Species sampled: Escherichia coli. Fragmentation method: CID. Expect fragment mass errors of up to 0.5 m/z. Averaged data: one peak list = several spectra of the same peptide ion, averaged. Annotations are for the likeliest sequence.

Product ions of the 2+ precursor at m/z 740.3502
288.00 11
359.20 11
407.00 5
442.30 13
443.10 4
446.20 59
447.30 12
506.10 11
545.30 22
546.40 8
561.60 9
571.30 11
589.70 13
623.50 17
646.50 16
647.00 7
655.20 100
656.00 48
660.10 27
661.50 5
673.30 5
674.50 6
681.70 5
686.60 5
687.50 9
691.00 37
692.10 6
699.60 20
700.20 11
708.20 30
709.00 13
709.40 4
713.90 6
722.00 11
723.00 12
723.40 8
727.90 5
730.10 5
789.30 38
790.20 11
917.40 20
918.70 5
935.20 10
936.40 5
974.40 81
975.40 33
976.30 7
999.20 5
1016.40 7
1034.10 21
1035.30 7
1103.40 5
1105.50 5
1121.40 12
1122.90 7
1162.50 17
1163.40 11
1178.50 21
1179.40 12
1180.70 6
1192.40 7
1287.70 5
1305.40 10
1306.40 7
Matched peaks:
mz,ion
288.00,y2 +LR
359.20,y3 +A
446.20,y4 +S
545.30,y5 +V
789.30,y7 +ED
917.40,y8 +Q
974.40,y9 +G
1105.50,y10 +M
1162.50,y11 +G
655.20,y12 2+ +M(ox)
691.00,y13 2+ +A
506.10,b5
935.20,b9
1121.40,b11 +VS
1192.40,b12 +A
1305.40,b13 +L
681.70,y13-H2O 2+
673.30,b7-H2O
1016.40,b10-H2O
1103.40,b11-H2O
447.30,y4 isotope
546.40,y5 isotope
790.20,y7 isotope
975.40,y9 isotope
1163.40,y11 isotope
1306.40,b13 isotope
Rank 1: VAM(ox)GMGQEDVSALR
Confidence: uncertain, 50%
Could also be: VAMGM(ox)GQEDVSALR - uncertain, 45%
Taxon: Escherichia coli